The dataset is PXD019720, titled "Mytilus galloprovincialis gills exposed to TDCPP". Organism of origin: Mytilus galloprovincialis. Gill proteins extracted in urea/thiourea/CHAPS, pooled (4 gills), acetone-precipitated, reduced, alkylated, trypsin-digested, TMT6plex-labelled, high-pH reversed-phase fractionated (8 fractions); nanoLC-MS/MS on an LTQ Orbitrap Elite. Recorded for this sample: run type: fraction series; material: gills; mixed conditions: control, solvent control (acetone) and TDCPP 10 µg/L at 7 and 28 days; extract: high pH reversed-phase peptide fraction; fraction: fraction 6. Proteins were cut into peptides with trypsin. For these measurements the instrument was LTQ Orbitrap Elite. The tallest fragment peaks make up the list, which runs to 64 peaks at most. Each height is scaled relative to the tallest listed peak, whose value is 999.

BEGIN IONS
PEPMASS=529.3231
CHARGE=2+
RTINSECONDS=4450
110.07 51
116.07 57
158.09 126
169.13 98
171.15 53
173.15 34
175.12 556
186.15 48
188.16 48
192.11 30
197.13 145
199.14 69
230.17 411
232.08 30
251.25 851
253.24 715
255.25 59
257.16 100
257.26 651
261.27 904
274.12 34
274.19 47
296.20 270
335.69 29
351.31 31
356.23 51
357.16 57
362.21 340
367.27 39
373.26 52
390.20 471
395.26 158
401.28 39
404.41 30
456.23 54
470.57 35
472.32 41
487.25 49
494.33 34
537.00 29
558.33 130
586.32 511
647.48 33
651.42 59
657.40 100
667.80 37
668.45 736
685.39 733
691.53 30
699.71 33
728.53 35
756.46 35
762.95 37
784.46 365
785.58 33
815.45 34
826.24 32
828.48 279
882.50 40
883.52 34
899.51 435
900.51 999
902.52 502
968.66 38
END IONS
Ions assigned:
y1: 175.12
y2: 274.19
y3: 373.26
y4: 472.32
y6: 668.45
b1: 390.20
b2: 487.25
b3: 586.32
b4: 685.39
b5: 784.46
y1-NH3: 158.09
y2-NH3: 257.16
y3-NH3: 356.23
y6-NH3: 651.42
a1: 362.21
a3: 558.33
a4: 657.40
a5: 756.46
int PVV: 296.20
int PVVV: 395.26
int PVVVV: 494.33
intact tag: 230.17
Best candidate: (tmt)-C(cam)PVVVVR
Certainty: 0.99
Elemental formula: C44[13C]4H85N12[15N]O11S; Calculated mass: 1056.6317 Da; Error: -0.0 ppm; Share of listed intensity explained: 44%; Backbone bonds with an ion: 6 of 6; Protein's organism: Mytilus galloprovincialis; Neutral mass: 1056.632 Da; Order taken from the database: none